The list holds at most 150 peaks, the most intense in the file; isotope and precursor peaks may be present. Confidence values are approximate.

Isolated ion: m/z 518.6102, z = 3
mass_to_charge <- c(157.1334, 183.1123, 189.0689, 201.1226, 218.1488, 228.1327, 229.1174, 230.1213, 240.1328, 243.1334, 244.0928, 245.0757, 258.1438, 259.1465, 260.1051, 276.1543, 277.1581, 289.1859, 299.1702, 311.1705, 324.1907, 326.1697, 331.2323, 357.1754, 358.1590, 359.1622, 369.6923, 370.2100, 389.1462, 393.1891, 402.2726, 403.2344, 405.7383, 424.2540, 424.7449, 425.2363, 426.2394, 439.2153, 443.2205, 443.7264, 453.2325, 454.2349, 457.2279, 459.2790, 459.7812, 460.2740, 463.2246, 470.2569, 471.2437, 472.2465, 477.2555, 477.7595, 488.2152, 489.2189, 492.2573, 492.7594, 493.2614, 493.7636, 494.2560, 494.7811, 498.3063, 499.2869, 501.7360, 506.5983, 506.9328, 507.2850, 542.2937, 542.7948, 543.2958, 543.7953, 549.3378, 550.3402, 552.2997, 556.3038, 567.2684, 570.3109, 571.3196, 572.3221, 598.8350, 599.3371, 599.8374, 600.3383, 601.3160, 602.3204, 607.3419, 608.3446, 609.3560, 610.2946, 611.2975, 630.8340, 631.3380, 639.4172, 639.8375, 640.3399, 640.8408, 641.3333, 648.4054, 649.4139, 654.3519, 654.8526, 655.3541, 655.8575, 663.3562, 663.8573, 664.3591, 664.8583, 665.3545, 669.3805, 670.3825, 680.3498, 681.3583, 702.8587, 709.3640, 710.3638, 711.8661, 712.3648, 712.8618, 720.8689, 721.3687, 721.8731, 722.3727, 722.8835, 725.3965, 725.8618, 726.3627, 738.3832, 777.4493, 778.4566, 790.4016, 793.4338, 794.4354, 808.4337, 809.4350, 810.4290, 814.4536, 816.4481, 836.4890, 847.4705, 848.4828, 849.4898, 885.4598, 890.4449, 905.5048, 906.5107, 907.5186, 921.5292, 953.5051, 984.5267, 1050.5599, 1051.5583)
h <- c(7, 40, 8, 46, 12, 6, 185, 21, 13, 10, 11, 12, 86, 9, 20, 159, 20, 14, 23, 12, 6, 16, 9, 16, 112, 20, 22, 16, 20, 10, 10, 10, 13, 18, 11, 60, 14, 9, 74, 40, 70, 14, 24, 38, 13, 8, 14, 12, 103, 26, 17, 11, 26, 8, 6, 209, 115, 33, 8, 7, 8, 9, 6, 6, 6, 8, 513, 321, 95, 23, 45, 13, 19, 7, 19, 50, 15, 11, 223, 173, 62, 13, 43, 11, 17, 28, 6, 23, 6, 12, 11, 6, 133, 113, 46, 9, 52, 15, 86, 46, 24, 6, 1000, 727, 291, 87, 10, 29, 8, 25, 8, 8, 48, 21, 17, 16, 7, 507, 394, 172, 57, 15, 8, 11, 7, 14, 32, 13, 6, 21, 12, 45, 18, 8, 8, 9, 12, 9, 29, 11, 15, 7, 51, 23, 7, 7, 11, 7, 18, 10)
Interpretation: IDEIVVFHPLDEK
Assignment confidence: confident
Precursor error: -3.2 ppm | Cleavages seen: 10 of 12 | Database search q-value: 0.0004 | Neutral mass: 1552.809 Da
Peak annotations: a_2 = 201.1226, b_2 = 229.1174, b_2 iso1 = 230.1213, internal EI = 243.1334, internal DE = 245.0757, y_2-H2O = 258.1438, y_2-H2O iso1 = 259.1465, y_2 = 276.1543, y_2 iso1 = 277.1581, internal PLD = 326.1697, b_3 = 358.1590, b_3 iso1 = 359.1622, y_6(2+) = 369.6923, y_7(2+) = 443.2205, y_7(2+) iso1 = 443.7264, b_4-H2O = 453.2325, b_4-H2O iso1 = 454.2349, internal DEIV = 457.2279, internal HPLD = 463.2246, b_4 = 471.2437, b_4 iso1 = 472.2465, b_8(2+) = 477.2555, b_8(2+) iso1 = 477.7595, y_8(2+) = 492.7594, y_8(2+) iso1 = 493.2614, y_8(2+) iso2 = 493.7636, y_9(2+) = 542.2937, y_9(2+) iso1 = 542.7948, y_9(2+) iso2 = 543.2958, y_9(2+) iso3 = 543.7953, b_5-H2O = 552.2997, b_5 = 570.3109, b_5 iso1 = 571.3196, b_5 iso2 = 572.3221, y_10(2+) = 598.8350, y_10(2+) iso1 = 599.3371, y_10(2+) iso2 = 599.8374, y_10(2+) iso3 = 600.3383, y_5 = 601.3160, y_5 iso1 = 602.3204, b_11-H2O(2+) = 630.8340, b_11-H2O(2+) iso1 = 631.3380, b_11(2+) = 639.8375, b_11(2+) iso1 = 640.3399, b_11(2+) iso2 = 640.8408, y_11-H2O(2+) = 654.3519, y_11-H2O(2+) iso1 = 654.8526, y_11-H2O(2+) iso2 = 655.3541, y_11-H2O(2+) iso3 = 655.8575, y_11(2+) = 663.3562, y_11(2+) iso1 = 663.8573, y_11(2+) iso2 = 664.3591, y_11(2+) iso3 = 664.8583, b_6 = 669.3805, b_6 iso1 = 670.3825, y_12-H2O(2+) = 711.8661, y_12-H2O(2+) iso1 = 712.3648, y_12-H2O(2+) iso2 = 712.8618, y_12(2+) = 720.8689, y_12(2+) iso1 = 721.3687, y_12(2+) iso2 = 721.8731, y_12(2+) iso3 = 722.3727, b_7 = 816.4481, b_8 = 953.5051, b_9 = 1050.5599, b_9 iso1 = 1051.5583

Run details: The peptides come from proteins digested with trypsin. Fragmentation by CID; spectra measured on LTQ Orbitrap Velos.